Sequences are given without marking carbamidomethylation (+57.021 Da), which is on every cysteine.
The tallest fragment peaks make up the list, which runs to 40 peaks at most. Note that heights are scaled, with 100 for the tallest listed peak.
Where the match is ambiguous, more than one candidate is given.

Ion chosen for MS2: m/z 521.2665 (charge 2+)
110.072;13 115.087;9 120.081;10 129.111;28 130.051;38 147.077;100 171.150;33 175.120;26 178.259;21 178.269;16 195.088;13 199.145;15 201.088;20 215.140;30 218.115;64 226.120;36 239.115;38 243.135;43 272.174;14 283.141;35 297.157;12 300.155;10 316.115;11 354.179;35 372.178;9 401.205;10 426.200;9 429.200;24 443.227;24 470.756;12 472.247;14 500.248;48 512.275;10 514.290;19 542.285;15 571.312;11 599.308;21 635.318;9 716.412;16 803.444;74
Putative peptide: IEEGLGPQAQ
Est. probability: 0.99
Modified residues: none
Elemental formula: C44H72N12O17
Theoretical neutral mass: 1040.5138 Da
Error: +4.4 ppm
Matched intensity: 63%
Cleavages seen: 7 of 9
Protein match: Enolase (eno, Q2K8W9)
Protein's organism: Rhizobium etli
Neutral mass: 1040.518 Da
Termini: one end was not made by the enzyme
Order not shown by the fragments: I1-E2, P7-Q8
Peak identities: 147.08 -> y1; 218.12 -> y2; 443.23 -> y4; 500.25 -> y5; 243.14 -> b2; 372.18 -> b3; 429.20 -> b4; 542.29 -> b5; 599.31 -> b6; 130.05 -> y1-NH3; 201.09 -> y2-NH3; 426.20 -> y4-NH3; 215.14 -> a2; 401.21 -> a4; 514.29 -> a5; 571.31 -> a6; 226.12 -> internal PQ; 283.14 -> internal GPQ; 297.16 -> internal PQA; 300.16 -> internal EGL; 316.12 -> internal EEG; 354.18 -> internal GPQA

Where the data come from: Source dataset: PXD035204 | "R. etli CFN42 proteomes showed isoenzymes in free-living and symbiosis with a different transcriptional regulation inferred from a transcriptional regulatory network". Taxonomy: Rhizobium etli CFN 42. Experimental condition: strain: CFN42; material: bacteroids from root nodules; setting: symbiosis with Phaseolus vulgaris; time: 18 days post-inoculation. Protease for the digest: trypsin. Instrument and fragmentation method: LTQ, HCD.